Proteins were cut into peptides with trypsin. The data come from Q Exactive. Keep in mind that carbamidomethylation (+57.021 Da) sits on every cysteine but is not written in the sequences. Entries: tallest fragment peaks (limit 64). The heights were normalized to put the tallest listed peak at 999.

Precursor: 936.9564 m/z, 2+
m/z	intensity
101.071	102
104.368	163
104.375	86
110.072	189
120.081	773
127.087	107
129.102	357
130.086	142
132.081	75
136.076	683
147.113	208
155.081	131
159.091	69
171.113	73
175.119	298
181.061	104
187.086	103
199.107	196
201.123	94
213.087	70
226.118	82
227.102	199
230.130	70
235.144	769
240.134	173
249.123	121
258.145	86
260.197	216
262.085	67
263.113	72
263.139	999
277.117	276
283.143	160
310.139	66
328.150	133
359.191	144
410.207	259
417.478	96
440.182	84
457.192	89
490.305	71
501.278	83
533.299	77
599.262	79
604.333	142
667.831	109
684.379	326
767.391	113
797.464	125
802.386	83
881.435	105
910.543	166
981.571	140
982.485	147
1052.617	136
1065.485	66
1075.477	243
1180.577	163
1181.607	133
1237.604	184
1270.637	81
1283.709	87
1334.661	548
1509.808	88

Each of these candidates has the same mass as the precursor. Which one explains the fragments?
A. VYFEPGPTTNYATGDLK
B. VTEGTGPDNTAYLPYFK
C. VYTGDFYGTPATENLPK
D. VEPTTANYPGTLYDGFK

Answer A: VYFEPGPTTNYATGDLK.

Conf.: 99%
Peak assignments: 120.081 F immonium | 127.087 internal-PG-CO | 129.102 y(1)-H2O | 130.086 y(1)-NH3 | 136.076 Y immonium | 147.113 y(1) | 155.081 internal-PG | 171.113 internal-PT-CO | 199.107 internal-PT | 227.102 internal-EP | 235.144 a(2) | 249.123 internal-FE-CO | 260.197 y(2) | 263.139 b(2) | 277.117 internal-FE | 410.207 b(3) | 440.182 internal-YFE | 533.299 y(5) | 604.333 y(6) | 667.831 y(13)^2+ | 767.391 y(7) | 881.435 y(8) | 982.485 y(9) | 1180.577 y(11) | 1237.604 y(12) | 1334.661 y(13)